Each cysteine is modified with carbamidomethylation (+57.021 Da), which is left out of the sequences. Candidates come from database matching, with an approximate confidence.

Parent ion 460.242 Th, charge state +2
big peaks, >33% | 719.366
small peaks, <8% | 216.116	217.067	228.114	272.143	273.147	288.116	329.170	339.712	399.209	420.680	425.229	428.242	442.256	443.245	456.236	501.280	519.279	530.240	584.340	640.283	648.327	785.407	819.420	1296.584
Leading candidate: TVAESLGDK
ID confidence: 90%
Modifications: none
Chemical formula: C38H66N10O16
Bond coverage: 3 of 8
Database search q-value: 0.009
Species: Xenopus laevis
Neutral mass: 918.469 Da
Stretches of unproven order: T1-V2, S5-K9
Ion assignments: 288.12 (AES internal), 519.28 (y5), 648.33 (y6), 719.37 (y7)

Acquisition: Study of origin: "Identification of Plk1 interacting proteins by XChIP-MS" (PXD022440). Derived from Xenopus laevis. Recorded for this sample: material: chromatin immunoprecipitate from sperm nuclei replicated in egg extract; extract: formaldehyde cross-linked chromatin immunoprecipitation, in-gel tryptic digest. Digestion of the proteins employed trypsin. Acquisition instrument: TripleTOF 4600.